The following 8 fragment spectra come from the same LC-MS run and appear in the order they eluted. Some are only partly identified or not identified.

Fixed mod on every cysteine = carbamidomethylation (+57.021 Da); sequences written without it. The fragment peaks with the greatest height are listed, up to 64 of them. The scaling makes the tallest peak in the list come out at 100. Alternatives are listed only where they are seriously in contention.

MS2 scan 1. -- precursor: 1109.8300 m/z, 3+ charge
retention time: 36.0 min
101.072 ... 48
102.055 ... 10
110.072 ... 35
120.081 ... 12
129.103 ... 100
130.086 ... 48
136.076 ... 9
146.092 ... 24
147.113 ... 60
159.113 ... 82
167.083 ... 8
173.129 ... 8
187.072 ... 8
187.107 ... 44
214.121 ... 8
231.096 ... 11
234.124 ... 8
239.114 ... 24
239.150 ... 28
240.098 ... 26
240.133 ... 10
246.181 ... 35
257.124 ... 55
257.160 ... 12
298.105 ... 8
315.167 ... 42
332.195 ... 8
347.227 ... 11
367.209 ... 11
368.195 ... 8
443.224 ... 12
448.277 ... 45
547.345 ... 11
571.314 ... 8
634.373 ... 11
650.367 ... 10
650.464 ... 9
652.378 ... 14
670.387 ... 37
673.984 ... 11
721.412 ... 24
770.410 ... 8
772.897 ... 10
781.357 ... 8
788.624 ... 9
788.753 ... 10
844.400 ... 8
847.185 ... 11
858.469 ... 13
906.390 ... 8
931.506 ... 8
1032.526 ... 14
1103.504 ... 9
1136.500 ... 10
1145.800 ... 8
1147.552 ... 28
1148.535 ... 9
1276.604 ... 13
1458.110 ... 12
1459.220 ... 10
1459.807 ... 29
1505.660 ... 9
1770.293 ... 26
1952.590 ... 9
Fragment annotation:
ion	m/z
y1 +K	147.113
y2 +V	246.181
y3 +T	347.227
y4 +T	448.277
y5 +V	547.345
y6 +S	634.373
y7 +S	721.412
y8 +H	858.469
y10 +SS	1032.526
y14	1505.660
b2 +SV	187.107
b3 +Q	315.167
b4 +Q	443.224
b5 +K	571.314
b6 +V	670.387
b8 +NF	931.506
b10 +SE	1147.552
b11 +E	1276.604
y1-H2O	129.103
y1-NH3	130.086
b6-H2O	652.378
a2	159.113
precursor-H2O^3+	1103.504
int EG	187.072
int ET	231.096
int QQ	257.124
int QK	257.160
imm Q	101.072
imm E	102.055
imm H	110.072
imm F	120.081
Best match: SVQQKVNFSEEGETEEDDQDSSHSSVTTVK with an M+1 precursor
Est. probability: 0.90

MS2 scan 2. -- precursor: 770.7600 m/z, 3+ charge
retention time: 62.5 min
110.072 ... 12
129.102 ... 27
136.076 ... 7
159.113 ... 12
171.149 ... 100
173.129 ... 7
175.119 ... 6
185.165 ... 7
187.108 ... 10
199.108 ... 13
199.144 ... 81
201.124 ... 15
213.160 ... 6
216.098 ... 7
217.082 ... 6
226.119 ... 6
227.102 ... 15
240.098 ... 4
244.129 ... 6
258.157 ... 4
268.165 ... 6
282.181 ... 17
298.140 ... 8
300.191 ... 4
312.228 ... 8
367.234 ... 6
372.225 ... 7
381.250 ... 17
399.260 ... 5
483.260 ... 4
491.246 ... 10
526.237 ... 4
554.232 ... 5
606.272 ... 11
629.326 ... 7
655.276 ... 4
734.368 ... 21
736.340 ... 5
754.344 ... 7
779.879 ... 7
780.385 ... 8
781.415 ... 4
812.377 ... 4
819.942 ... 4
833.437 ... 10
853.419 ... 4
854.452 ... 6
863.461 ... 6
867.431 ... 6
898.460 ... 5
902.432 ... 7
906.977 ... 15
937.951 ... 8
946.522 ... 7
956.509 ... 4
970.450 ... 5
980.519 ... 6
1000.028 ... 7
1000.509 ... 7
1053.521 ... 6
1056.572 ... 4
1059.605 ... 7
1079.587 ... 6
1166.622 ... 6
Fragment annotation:
ion	m/z
y4	491.246
y5 +D	606.272
y6 +K	734.368
y7 +V	833.437
y8 +L	946.522
y9 +L	1059.605
y15^2+	819.942
y16^2+ +S	863.461
y17^2+ +S	906.977
y18^2+ +V	956.509
y19^2+ +S	1000.028
y20^2+ +L	1056.572
b2 +VV	199.144
b3 +L	312.228
b4 +S	399.260
y2-H2O	216.098
y2-NH3	217.082
y16-H2O^2+	854.452
y17-NH3^2+	898.460
b4-H2O	381.250
a2	171.149
int SV-CO	159.113
int LS-CO	173.129
int VL-CO	185.165
int SV	187.108
int LS	201.124
int VL	213.160
int KD	244.129
int VLS-H2O	282.181
int VLS	300.191
int KDK	372.225
imm H	110.072
Best match: VVLSVSSGGQHTVLLVKDKEQS
Est. probability: 0.99

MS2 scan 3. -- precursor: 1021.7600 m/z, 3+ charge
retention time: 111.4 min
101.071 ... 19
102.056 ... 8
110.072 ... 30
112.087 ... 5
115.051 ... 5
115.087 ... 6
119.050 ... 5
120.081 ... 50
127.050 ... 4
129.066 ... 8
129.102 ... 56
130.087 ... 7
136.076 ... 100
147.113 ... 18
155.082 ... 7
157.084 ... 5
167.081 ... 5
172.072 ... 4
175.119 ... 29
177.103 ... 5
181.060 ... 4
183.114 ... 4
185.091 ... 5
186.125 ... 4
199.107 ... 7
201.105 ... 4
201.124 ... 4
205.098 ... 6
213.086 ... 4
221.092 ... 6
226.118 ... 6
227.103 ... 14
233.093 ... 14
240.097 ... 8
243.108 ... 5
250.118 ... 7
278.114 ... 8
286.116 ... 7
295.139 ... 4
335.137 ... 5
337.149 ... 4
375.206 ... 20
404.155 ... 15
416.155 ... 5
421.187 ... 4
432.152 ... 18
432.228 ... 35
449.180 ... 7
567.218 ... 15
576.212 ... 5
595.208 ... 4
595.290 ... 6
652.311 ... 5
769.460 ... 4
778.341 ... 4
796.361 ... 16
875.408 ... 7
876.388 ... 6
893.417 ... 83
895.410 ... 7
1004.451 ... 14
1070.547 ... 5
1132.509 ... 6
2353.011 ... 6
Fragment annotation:
ion	m/z
y1 +K	147.113
y3 +PM	375.206
y4 +G	432.228
y5 +Y	595.290
y7 +SN	796.361
y8 +P	893.417
b2 +YG	221.092
b3 +G	278.114
b4 +G	335.137
b5 +N	449.180
y1-H2O	129.102
y1-NH3	130.087
y8-H2O	875.408
y8-NH3	876.388
y9-NH3	1004.451
y10-NH3	1132.509
b5-NH3	432.152
a3	250.118
int GG	115.051
int GP	155.082
int PS-H2O	167.081
int GN	172.072
int FG-CO	177.103
int PS	185.091
int FG	205.098
int QP	226.118
int NQ	243.108
int GGGN	286.116
imm Q	101.071
imm F	120.081
imm Y	136.076
Best match: YGGGNYGSGNYNDFGNYNQQPSNYGPMK
Est. probability: 0.90

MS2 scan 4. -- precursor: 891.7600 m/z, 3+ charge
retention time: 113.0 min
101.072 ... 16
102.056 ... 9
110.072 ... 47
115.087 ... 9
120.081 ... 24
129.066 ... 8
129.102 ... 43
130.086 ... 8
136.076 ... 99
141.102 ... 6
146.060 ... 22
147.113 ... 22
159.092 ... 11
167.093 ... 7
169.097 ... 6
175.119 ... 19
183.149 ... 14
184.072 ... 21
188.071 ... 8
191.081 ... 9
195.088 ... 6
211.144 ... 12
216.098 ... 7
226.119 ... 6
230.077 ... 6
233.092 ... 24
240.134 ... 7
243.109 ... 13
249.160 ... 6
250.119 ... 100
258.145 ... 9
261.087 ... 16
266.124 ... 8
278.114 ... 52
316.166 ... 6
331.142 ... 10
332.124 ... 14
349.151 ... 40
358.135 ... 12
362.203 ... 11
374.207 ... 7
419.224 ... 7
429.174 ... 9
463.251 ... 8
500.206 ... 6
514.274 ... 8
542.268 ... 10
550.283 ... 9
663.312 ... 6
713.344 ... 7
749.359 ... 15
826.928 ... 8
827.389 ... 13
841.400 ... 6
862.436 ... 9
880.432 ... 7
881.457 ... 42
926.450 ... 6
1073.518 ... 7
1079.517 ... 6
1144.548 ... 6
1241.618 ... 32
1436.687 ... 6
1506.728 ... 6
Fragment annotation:
ion	m/z
y1 +K	147.113
y3 +SQ	362.203
y4 +T	463.251
y5 +S	550.283
y6 +Y	713.344
y7 +N	827.389
y8 +V	926.450
y9 +F	1073.518
y10 +A	1144.548
y11 +P	1241.618
y14 +AGH	1506.728
b2 +NY	278.114
b3 +A	349.151
y1-H2O	129.102
y1-NH3	130.086
y2-NH3	258.145
b2-NH3	261.087
b3-H2O	331.142
b3-NH3	332.124
a2	250.119
int AG	129.066
int PA-CO	141.102
int GH-CO	167.093
int PA	169.097
int GH	195.088
int SQ	216.098
int AGH	266.124
int PAF	316.166
imm Q	101.072
imm H	110.072
imm F	120.081
imm Y	136.076
Best match: NYAADN(deam)QIYIAGHPAFVNYSTSQK
Est. probability: 0.40
Could also be: NYAADNQ(deam)IYIAGHPAFVNYSTSQK [0.30]; NYAADNQIYIAGHPAFVNYSTSQK with an M+1 precursor [0.25]

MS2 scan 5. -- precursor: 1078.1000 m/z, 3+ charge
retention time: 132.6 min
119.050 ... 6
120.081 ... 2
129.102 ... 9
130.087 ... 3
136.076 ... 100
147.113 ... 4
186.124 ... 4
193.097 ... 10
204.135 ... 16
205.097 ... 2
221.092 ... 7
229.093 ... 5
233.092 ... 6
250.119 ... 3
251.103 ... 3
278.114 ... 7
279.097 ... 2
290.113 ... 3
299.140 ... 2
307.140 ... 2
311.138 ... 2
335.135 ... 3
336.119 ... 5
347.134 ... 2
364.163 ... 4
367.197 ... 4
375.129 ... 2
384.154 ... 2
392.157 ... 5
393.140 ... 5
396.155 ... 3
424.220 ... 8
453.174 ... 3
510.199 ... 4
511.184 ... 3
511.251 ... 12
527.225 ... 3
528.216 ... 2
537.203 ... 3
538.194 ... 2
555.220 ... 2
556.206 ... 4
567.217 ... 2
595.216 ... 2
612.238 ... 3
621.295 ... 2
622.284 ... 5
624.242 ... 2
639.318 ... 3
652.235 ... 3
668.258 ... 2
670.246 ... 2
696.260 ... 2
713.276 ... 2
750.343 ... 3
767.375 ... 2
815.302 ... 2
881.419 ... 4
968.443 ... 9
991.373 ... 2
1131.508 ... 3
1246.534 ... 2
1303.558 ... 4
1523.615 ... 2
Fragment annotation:
ion	m/z
y1 +K	147.113
y2 +G	204.135
y3 +Y	367.197
y4 +G	424.220
y5 +S	511.251
y7 +QQ	767.375
y8 +N	881.419
y9 +S	968.443
y10 +Y	1131.508
y11 +D	1246.534
y12 +G	1303.558
b3 +GGY	278.114
b4 +G	335.135
b5 +G	392.157
b6 +Y	555.220
b7 +D	670.246
b10 +YTG	991.373
y1-H2O	129.102
y1-NH3	130.087
y2-H2O	186.124
y6-H2O	621.295
y6-NH3	622.284
y7-NH3	750.343
b7-H2O	652.235
b8-H2O	815.302
a3	250.119
a4	307.140
a5	364.163
a6	527.225
int GY-CO	193.097
int GY	221.092
int NN	229.093
int YS-H2O	233.092
int YS	251.103
int YD	279.097
int GYD	336.119
int YYG	384.154
int GGYD	393.140
imm Y	136.076
Best match: GGYGGYDYTGYNNYYGYGDYSNQQSGYGK with an M+1 precursor
Est. probability: 0.70
Could also be: GGYGGYDYTGYNN(deam)YYGYGDYSNQQSGYGK [0.10]; GGYGGYDYTGYN(deam)NYYGYGDYSNQQSGYGK [0.10]

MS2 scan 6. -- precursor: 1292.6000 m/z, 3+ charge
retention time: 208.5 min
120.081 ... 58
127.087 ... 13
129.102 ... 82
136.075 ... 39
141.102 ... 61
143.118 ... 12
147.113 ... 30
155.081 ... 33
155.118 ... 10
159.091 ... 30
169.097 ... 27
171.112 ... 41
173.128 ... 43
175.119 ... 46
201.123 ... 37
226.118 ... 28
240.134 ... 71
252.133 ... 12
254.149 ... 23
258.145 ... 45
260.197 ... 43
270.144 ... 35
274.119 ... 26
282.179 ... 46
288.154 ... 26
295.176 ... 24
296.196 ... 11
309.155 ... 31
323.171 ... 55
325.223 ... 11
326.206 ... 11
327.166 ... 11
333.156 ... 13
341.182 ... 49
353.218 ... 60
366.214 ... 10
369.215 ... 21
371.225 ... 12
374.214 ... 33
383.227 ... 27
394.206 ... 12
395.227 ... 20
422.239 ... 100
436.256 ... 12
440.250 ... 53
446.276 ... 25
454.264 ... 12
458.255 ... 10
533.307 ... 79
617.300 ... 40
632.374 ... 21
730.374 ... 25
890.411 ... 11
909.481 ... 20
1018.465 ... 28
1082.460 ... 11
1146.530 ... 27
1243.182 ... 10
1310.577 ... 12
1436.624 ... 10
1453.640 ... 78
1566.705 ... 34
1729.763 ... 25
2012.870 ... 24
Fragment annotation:
ion	m/z
y1 +R	175.119
y3 +AQ	374.214
y4^2+ +E	252.133
y5 +N	617.300
y5^2+	309.155
y6 +I	730.374
y7 +C	890.411
y8 +Q	1018.465
y9 +Q	1146.530
y12 +GSY	1453.640
y13 +I	1566.705
y14 +Y	1729.763
b2 +AP	169.097
b3 +G	226.118
b4 +P	323.171
b5 +A	394.206
b13	1082.460
y12-NH3	1436.624
a2	141.102
a4	295.176
a5	366.214
int IGS-H2O	240.134
int IGS	258.145
imm F	120.081
imm Y	136.075
Best match: APGPASGGSGEVDELFDVKN(deam)AFYIGSYQQCINEAQR
Est. probability: 0.75
Could also be: APGPASGGSGEVDELFDVKNAFYIGSYQQCINEAQR with an M+1 precursor [0.15]

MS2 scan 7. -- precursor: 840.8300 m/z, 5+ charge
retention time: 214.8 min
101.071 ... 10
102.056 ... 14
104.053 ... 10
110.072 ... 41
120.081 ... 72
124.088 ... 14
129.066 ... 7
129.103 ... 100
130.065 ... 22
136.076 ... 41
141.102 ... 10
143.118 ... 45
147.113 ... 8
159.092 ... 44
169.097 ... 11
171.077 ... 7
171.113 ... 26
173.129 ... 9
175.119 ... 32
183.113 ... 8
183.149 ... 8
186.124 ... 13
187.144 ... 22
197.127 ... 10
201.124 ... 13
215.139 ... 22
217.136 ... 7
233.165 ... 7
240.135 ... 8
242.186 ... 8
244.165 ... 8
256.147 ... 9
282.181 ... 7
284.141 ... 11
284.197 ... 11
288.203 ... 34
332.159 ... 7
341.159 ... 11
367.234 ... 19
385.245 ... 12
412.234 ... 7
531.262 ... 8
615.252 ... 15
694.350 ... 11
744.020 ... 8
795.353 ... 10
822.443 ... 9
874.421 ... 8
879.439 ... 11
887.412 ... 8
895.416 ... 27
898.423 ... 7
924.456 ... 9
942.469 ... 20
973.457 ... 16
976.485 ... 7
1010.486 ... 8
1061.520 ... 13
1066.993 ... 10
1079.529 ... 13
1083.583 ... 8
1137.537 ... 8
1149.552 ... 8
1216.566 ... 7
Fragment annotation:
ion	m/z
y1 +R	175.119
y2 +L	288.203
y7	924.456
y8 +H	1061.520
y8^2+	531.262
y15^2+	895.416
y17^2+ +GV	973.457
int PWG	341.159
imm Q	101.071
imm E	102.056
imm H	110.072
imm F	120.081
imm Y	136.076
imm W	159.092
Best match: SNTIIEVNGKRVRGRQYPWGVAEVENGEHCDFTILR
Est. probability: 0.60

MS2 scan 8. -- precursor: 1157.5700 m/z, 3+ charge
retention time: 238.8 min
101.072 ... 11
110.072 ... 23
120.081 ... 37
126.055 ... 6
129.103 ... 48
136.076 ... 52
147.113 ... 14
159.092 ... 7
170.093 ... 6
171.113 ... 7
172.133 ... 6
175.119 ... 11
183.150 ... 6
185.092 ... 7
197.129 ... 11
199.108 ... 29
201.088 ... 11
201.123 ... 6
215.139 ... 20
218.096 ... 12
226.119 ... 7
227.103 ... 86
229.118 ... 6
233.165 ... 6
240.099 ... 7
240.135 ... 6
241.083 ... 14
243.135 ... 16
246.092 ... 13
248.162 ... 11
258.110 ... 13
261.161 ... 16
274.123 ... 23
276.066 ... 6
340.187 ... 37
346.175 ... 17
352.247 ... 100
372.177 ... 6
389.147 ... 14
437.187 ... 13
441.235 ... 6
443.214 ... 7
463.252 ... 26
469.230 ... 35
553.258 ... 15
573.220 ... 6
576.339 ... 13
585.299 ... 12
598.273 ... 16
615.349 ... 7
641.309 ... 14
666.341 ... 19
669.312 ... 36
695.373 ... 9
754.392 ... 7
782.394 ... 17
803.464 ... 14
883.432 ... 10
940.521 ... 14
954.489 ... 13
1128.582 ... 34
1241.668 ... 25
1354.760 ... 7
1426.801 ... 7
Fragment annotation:
ion	m/z
y1 +K	147.113
y2 +T	248.162
y4 +TN	463.252
y5 +I	576.339
y7 +NL	803.464
y8 +H	940.521
y10 +GM	1128.582
y11 +L	1241.668
y12 +I	1354.760
b2 +PE	227.103
b3 +L	340.187
b4 +E	469.230
b5 +E	598.273
b6 +A	669.312
b7 +L	782.394
y1-H2O	129.103
a2	199.108
a4	441.235
int LG	171.113
int LT-H2O	197.129
int EA	201.088
int DL-CO	201.123
int LT	215.139
int DL	229.118
int EL	243.135
int LC	274.123
int CD	276.066
int ELE	372.177
int LCD	389.147
int LEEA	443.214
imm H	110.072
Best match: PELEEALTSASDTELCDLAAILGMHNLITNTK
Est. probability: 0.99

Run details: Sample source (organism): Homo sapiens. Conditions of this sample: material: peripheral blood mononuclear cells; treatment: inflammatory stimulation; extract: nuclear proteins; method: Q Exactive LC-MS/MS. Fragment ions were generated by HCD.